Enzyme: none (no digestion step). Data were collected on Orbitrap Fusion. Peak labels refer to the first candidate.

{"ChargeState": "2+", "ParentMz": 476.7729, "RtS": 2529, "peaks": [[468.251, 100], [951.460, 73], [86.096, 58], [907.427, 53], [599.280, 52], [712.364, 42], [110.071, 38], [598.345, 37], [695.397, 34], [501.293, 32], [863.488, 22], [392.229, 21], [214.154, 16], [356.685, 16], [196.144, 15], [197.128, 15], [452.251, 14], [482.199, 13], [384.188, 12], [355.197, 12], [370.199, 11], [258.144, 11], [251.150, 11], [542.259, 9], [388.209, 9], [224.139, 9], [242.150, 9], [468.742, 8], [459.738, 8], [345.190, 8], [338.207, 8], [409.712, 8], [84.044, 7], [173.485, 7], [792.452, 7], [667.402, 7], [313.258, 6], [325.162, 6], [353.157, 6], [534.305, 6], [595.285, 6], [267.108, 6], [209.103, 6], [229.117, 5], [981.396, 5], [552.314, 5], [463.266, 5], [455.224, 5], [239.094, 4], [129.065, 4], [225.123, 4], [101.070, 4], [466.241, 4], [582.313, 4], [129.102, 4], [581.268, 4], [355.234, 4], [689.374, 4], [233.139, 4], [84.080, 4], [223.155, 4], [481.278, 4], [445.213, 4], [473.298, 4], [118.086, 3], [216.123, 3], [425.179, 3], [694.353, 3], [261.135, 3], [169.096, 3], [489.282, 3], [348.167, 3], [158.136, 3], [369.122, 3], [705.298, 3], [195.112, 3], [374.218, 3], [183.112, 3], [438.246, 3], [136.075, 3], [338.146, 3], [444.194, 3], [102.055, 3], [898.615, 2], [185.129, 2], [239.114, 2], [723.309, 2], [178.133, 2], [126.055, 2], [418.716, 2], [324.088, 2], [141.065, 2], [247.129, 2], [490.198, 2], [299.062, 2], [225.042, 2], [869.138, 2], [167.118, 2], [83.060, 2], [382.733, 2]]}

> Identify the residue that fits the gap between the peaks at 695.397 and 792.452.
Between the peaks lies a gap of 97.055, matching proline (P), for which the residue mass is 97.053.

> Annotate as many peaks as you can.
imm(L/I) 86.10; imm(H) 110.07; b5 598.35; b6 695.40; b4 501.29; b8 863.49; y5 452.25; y4 355.20; b3-H2O 370.20; y3 258.14; b2 251.15; b3 388.21; b7 792.45; a6 667.40; b2-H2O 233.14; a2 223.16; a4 473.30

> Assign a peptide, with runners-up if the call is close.
- HLHLPPPAA | very strong
Probable second peptide in the scan: QLLGSAHEV, charge 2, m/z 477.26; its peaks: y1 118.09; b2 242.15; y2 247.13; b3 355.23; y3 384.19; y4 455.22; y5 542.26; y6 599.28; y7 712.36